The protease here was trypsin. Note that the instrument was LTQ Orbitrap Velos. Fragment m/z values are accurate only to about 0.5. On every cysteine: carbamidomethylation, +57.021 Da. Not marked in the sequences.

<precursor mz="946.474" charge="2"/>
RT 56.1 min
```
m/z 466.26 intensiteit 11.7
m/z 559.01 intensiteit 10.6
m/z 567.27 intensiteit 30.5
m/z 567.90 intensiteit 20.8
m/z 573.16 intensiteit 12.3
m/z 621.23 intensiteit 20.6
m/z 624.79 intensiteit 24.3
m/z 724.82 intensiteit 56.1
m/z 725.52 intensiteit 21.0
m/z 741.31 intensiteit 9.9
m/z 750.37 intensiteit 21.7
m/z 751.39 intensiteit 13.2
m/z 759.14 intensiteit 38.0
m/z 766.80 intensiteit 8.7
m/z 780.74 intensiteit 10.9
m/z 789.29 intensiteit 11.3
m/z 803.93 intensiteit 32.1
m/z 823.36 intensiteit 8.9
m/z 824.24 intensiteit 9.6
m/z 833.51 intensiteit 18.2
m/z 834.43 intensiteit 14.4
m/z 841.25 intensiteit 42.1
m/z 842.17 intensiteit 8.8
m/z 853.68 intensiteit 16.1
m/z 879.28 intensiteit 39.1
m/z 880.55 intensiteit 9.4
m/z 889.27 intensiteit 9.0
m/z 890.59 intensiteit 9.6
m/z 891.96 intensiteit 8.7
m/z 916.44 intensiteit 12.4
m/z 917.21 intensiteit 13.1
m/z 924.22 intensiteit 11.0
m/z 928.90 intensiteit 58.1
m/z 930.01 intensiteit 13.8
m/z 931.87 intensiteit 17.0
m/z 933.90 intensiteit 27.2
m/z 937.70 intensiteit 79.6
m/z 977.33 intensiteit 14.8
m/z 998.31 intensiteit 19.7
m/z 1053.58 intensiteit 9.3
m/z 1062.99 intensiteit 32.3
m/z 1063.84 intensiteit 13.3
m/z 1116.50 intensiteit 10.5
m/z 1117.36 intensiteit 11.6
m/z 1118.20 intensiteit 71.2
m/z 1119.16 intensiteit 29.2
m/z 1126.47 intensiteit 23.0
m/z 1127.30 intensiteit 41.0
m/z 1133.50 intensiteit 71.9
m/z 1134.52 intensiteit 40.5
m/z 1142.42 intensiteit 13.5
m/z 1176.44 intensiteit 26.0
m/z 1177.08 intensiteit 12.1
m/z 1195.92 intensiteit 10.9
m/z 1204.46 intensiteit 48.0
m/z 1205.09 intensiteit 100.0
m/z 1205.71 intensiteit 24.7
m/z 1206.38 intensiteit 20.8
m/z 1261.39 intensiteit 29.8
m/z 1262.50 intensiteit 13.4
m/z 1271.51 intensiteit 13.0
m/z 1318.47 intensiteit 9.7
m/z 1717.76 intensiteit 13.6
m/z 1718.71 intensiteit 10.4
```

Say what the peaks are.
621.23 y5; 750.37 y6; 1133.50 y9; 567.27 y9^2; 624.79 y10^2; 724.82 y12^2; 789.29 y13^2; 853.68 y14^2; 759.14 b7; 1142.42 b10; 1271.51 b11; 1717.76 b15; 1116.50 y9-NH3; 741.31 b7-H2O; 937.70 precursor-H2O^2; 751.39 y6 iso1; 1134.52 y9 iso1; 1718.71 b15 iso1

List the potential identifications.
SVKEAEDNIREMLMAR
Conf.: secure
Other candidates: -